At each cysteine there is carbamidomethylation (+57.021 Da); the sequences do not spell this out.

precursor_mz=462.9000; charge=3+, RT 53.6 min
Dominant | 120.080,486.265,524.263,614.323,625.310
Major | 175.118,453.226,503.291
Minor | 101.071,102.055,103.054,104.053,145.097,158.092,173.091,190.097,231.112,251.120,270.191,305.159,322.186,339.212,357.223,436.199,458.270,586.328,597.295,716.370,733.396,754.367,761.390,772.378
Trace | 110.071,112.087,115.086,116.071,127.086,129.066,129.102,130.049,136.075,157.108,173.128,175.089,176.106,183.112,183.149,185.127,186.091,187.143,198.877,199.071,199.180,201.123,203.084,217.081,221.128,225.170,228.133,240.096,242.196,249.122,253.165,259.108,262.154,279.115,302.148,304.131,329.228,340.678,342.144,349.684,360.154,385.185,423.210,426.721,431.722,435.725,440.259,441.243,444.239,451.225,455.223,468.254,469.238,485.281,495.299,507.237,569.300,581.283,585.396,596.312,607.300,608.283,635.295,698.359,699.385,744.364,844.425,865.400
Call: RISEQFTAMFR isolated at M+1 [good, 90%]
Matched intensity: 82%
Cleavages seen: 9 of 10
Peaks accounted for:
120.08,immonium F
614.32,b5
524.26,y4
486.27,b4
625.31,y5
453.23,y3
175.12,y1
733.40,a6
305.16,y2-NH3
586.33,a5
772.38,y6
458.27,a4
322.19,y2
357.22,b3
761.39,b6
101.07,immonium Q
270.19,b2
145.10,internal-TA-CO
231.11,internal-FT-H2O
754.37,y6-H2O
158.09,y1-NH3
436.20,y3-NH3
339.21,b3-H2O
102.06,immonium E
104.05,immonium M
251.12,internal-MF-CO
173.09,internal-TA
597.30,b5-NH3
127.09,b2-NH3++
242.20,a2
112.09,immonium R-NH3
607.30,y5-H2O
596.31,b5-H2O
329.23,a3
221.13,internal-FT-CO
157.11,y1-H2O
744.36,b6-NH3
507.24,y4-NH3
304.13,internal-TAM
469.24,b4-NH3
201.12,internal-IS
279.12,internal-MF
175.09,internal-AM-CO
249.12,internal-FT
468.25,b4-H2O
844.43,b7-H2O
199.07,internal-SE-H2O
203.08,internal-AM
253.17,b2-NH3
608.28,y5-NH3
431.72,b7++
423.21,b7-NH3++
217.08,internal-SE
183.11,internal-IS-H2O
173.13,internal-IS-CO

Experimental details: Material from Homo sapiens was analysed. Experimental condition: strain: HEK293; material: cells; extract: total proteome; method: SILAC labelling; fraction: 12. The peptides come from proteins digested with trypsin. MS2 fragmentation method: HCD.